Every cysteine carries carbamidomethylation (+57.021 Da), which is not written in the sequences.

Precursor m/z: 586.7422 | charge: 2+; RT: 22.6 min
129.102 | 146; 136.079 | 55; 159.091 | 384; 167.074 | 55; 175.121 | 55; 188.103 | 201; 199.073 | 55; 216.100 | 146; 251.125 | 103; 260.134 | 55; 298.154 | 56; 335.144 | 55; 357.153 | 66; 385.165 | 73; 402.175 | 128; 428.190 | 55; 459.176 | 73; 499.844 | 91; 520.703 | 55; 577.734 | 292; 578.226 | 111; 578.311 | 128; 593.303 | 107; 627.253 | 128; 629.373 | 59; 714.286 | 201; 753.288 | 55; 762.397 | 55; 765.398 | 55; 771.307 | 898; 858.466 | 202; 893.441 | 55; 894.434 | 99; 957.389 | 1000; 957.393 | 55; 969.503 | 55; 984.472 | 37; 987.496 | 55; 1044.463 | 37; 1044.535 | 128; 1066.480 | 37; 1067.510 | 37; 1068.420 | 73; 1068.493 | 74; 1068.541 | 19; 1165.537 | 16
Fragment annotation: imm(Y) at 136.079; imm(W) at 159.091; y1 at 175.121; a2 at 188.103; b2-17 at 199.073; b2 at 216.100; y2 at 335.144; b3 at 402.175; precursor-18(2+) at 577.734; precursor-17(2+) at 578.226; y4 at 627.253; y5 at 714.286; y6-18 at 753.288; y6 at 771.307; y7 at 957.389
Leading candidate: NTWGSYECR
How sure: 99%
Close rivals: none
Formula: C49H69N15O17S
Cleavages seen: 6 of 8
From protein: Vacuolar-sorting receptor 1 like (CEY00_Acc00085, A0A2R6QZ72)
Taxon: Actinidia chinensis
Residues the ladder does not order: N1-T2, Y6-E7

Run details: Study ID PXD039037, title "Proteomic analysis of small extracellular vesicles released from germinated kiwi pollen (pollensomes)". This sample is of Actinidia chinensis origin. Extracellular vesicles (pollensomes) were isolated from the medium of kiwi pollen germinated in vitro and profiled by proteomics. The aim was to characterise the vesicle proteome and its markers such as ALIX homolog. Sample conditions: material: extracellular vesicles from pollen; treatment: germinated pollen; medium: germination medium (10% sucrose, boric acid, calcium nitrate). The peptides come from proteins digested with trypsin. MS used: TripleTOF 6600.